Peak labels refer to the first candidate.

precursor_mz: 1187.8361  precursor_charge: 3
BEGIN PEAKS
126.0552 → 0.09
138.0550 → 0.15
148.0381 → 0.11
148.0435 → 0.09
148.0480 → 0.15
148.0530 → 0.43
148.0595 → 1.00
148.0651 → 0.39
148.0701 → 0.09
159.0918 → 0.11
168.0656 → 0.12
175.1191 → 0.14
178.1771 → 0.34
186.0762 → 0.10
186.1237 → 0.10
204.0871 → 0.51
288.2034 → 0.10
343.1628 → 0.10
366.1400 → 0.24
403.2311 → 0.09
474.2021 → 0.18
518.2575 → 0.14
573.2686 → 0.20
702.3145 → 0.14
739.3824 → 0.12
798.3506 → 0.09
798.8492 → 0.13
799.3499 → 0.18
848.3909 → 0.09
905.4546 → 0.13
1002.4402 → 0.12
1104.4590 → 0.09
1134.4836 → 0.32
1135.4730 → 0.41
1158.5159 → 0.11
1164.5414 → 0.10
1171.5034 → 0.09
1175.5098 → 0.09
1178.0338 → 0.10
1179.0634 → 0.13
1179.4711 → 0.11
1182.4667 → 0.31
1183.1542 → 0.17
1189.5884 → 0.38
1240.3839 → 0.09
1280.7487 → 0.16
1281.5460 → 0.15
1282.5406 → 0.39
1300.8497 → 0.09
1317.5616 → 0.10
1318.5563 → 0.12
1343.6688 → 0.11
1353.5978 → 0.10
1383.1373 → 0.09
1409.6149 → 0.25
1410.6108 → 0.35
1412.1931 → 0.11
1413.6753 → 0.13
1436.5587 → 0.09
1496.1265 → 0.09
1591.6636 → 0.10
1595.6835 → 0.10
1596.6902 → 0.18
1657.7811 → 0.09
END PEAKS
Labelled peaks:
159.0918,immonium W
175.1191,y1
186.1237,a2
288.2034,y2
343.1628,b3
403.2311,y3
474.2021,b4
518.2575,y4
573.2686,b5
702.3145,b6
798.8492,y14(2+)
799.3499,y14(2+) iso1
848.3909,y7
1135.4730,y10
1179.4711,y20-NH3(2+)
1282.5406,y11
1317.5616,b12
1318.5563,b12 iso1
1410.6108,y13
1596.6902,y14
Possible peptides:
- NVEMVEGNQGQMC[+57.0215]INMEWGAFGDN[+0.9840]GC[+57.0215]LDDIR as its M+1 isotope, probability 85%
- something else, probability 15%
Bond coverage: 14 of 30
Protein: Hexokinase-1 (Hk1, P17710)
Protein positions: 748-778
Organism: Mus musculus
Residues the ladder does not order: N1-E3, G7-M12, C13-E17, G19-A20, G22-N24, G25-L27

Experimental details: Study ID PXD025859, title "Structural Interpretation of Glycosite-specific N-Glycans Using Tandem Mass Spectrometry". Recorded for this sample: organism: Mus musculus; material: brain; treatment: untreated; extract: MAX glycopeptide enrichment. Peptides were generated by digestion with trypsin. Which instrument and fragmentation? Orbitrap Fusion Lumos and HCD.